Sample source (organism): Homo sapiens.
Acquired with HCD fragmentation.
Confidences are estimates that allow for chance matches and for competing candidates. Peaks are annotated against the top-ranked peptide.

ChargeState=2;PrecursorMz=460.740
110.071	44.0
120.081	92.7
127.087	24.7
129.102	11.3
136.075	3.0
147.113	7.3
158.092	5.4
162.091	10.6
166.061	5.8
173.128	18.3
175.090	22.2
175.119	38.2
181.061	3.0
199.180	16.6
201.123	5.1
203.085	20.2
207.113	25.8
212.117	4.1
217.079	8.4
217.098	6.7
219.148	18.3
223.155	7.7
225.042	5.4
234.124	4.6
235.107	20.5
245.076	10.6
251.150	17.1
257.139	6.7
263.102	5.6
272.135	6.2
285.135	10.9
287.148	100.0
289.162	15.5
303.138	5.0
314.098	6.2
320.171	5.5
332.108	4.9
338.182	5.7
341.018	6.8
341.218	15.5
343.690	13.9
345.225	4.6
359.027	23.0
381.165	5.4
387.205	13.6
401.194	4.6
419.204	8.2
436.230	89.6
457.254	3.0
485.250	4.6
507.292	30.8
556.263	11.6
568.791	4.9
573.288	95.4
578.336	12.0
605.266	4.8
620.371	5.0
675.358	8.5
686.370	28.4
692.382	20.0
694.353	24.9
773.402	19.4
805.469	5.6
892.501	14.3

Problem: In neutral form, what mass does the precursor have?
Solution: Applying (m/z − 1.00728) × 2 yields 919.465 Da.

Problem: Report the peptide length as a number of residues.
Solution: 7 residues long.

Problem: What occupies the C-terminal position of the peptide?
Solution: Arginine, R.

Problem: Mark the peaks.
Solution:
- imm H, 110.071
- imm F, 120.081
- y(1)-NH3, 158.092
- int. SI-CO, 173.128
- y(1), 175.119
- int. SI, 201.123
- a(2), 207.113
- b(2)-H2O, 217.098
- int. IH-CO, 223.155
- b(4)-H2O^2+, 234.124
- b(2), 235.107
- int. IH, 251.150
- int. HF-CO, 257.139
- y(2)-NH3, 272.135
- int. HF, 285.135
- y(4)^2+, 287.148
- y(2), 289.162
- int. SIH-H2O, 320.171
- int. SIH, 338.182
- y(5)^2+, 343.690
- y(6)^2+, 387.205
- y(3)-NH3, 419.204
- y(3), 436.230
- a(4), 457.254
- b(4), 485.250
- y(4)-NH3, 556.263
- y(4), 573.288
- y(5), 686.370
- y(6), 773.402

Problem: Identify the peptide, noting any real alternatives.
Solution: FSIHFNR
Estimated probability: 99%

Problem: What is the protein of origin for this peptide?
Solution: Centrosomal protein of 170 kDa (CEP170, Q5SW79), residues 1564 to 1570; the same sequence is also encoded elsewhere (other genes: 1).

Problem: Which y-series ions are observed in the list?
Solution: y1, y2, y3, y4, y5 and y6.